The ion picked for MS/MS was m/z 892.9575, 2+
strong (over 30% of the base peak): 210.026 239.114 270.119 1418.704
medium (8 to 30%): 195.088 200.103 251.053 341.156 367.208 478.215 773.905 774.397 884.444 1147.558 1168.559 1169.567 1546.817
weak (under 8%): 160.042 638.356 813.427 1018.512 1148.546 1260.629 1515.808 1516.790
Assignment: THKSAIELNEALHAHN
Assignment confidence: very strong, 99%
Mass error: +2.2 ppm; Explained intensity: 67%; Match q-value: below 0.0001; Residues whose order the peaks leave open: T1-H2, S4-A5, L8-L12, H15-N16
Peak annotations:
- 239.114: b(2)
- 270.119: y(2)
- 1418.704: y(13)
- 773.905: y(14)^2
- 367.208: b(3)
- 1147.558: y(10)
- 1546.817: y(14)
- 478.215: y(4)
- 884.444: p-NH3^2
- 341.156: y(3)
- 1515.808: b(14)
- 1260.629: y(11)
- 1018.512: y(9)
- 638.356: b(6)

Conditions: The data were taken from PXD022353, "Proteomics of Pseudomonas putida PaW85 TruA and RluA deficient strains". Organism: Pseudomonas putida KT2440. Experimental condition: strain: PaW85 (KT2440 isogenic); material: whole cells; genotype: wild type; medium: M9 glucose + casamino acids; time: mid-log phase. Cleavage enzyme: trypsin. Instrument | LTQ Orbitrap XL.